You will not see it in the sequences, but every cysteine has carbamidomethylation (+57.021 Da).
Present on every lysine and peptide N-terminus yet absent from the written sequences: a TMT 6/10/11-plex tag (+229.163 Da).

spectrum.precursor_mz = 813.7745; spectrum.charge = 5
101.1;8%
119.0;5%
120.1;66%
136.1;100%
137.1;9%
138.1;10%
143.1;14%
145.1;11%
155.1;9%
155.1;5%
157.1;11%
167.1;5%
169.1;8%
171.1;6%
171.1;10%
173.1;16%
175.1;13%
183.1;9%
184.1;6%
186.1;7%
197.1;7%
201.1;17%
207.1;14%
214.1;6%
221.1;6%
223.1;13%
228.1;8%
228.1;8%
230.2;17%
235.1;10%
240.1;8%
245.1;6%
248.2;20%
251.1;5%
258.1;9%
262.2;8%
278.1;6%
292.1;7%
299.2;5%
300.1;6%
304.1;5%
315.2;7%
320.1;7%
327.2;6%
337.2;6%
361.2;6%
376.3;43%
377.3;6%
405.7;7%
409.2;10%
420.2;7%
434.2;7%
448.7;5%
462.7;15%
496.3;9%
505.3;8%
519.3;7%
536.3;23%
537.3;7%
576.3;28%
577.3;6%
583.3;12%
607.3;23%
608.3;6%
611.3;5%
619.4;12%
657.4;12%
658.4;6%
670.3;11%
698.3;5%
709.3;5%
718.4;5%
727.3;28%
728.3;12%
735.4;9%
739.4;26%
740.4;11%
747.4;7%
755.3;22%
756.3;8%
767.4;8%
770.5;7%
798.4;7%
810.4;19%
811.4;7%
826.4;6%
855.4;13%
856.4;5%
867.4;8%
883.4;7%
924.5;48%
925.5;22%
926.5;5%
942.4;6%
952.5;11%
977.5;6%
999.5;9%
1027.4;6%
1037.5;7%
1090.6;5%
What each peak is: none
Ranked matches: not identified
Measured neutral mass: 4063.836 Da

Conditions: This sample is of Homo sapiens origin. Which instrument? Q Exactive. Expect fragment mass errors of up to 0.5 m/z.